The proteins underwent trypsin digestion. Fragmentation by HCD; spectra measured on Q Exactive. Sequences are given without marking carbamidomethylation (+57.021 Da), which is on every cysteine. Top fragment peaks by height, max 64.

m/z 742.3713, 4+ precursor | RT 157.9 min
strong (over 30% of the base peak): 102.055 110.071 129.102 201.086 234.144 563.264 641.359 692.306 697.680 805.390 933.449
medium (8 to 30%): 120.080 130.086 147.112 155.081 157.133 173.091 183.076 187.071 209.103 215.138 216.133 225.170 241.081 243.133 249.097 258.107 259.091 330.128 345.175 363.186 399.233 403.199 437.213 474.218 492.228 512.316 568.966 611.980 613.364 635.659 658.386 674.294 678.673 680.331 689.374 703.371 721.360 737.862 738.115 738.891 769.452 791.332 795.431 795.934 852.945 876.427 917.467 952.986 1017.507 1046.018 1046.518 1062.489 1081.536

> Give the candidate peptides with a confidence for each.
RLEIEKEELQHALDEAEGALEAEESK
Estimated confidence: high

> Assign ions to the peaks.
* 147.11 = y1
* 234.14 = y2
* 363.19 = y3
* 492.23 = y4
* 563.26 = y5
* 692.31 = y6
* 805.39 = y7
* 403.20 = y7 2+
* 876.43 = y8
* 933.45 = y9
* 1062.49 = y10
* 399.23 = b3
* 512.32 = b4
* 641.36 = b5
* 769.45 = b6
* 703.37 = b11 2+
* 738.89 = b12 2+
* 795.43 = b13 2+
* 852.95 = b14 2+
* 568.97 = b14 3+
* 917.47 = b15 2+
* 611.98 = b15 3+
* 952.99 = b16 2+
* 635.66 = b16 3+
* 1017.51 = b17 2+
* 678.67 = b17 3+
* 1046.02 = b18 2+
* 697.68 = b18 3+
* 1081.54 = b19 2+
* 721.36 = b19 3+
* 129.10 = y1-H2O
* 130.09 = y1-NH3
* 216.13 = y2-H2O
* 345.18 = y3-H2O
* 173.09 = y3-H2O 2+
* 474.22 = y4-H2O
* 674.29 = y6-H2O
* 613.36 = a5
* 737.86 = precursor-H2O 4+
* 738.12 = precursor-NH3 4+
* 183.08 = int EA-H2O
* 187.07 = int EG
* 201.09 = int EA
* 209.10 = int HA
* 215.14 = int LE-CO
* 241.08 = int EE-H2O
* 243.13 = int LE
* 258.11 = int AEG
* 259.09 = int EE
* 330.13 = int EAE
* 437.21 = int HALD
* 102.06 = E immonium
* 110.07 = H immonium
* 795.93 = b13 2+ isotope
* 1046.52 = b18 2+ isotope